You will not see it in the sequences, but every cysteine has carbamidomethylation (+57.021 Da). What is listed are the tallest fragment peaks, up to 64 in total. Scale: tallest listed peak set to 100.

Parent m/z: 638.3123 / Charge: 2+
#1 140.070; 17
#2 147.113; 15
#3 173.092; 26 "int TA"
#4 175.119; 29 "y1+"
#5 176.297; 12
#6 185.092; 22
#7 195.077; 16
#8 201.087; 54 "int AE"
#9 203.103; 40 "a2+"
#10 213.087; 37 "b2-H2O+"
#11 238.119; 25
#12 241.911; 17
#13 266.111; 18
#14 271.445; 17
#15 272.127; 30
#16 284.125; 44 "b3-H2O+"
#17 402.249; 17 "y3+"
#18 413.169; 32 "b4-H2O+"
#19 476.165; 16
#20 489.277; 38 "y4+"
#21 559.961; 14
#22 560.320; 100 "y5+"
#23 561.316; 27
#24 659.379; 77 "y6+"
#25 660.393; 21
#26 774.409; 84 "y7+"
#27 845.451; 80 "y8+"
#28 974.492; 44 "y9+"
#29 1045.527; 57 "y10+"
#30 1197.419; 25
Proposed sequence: ETAEADVASLNR (99%)
Modifications: none
Precursor error: -0.2 ppm
Explained intensity: 72%
Backbone bonds with an ion: 9 of 11
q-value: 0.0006
Precursor neutral mass: 1274.610 Da
Residues whose order the peaks leave open: E1-T2, L10-N11

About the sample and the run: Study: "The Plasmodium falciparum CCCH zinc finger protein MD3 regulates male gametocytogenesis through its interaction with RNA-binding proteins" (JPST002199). Sample conditions: organism: Plasmodium falciparum. The protease here was trypsin. These are HCD spectra.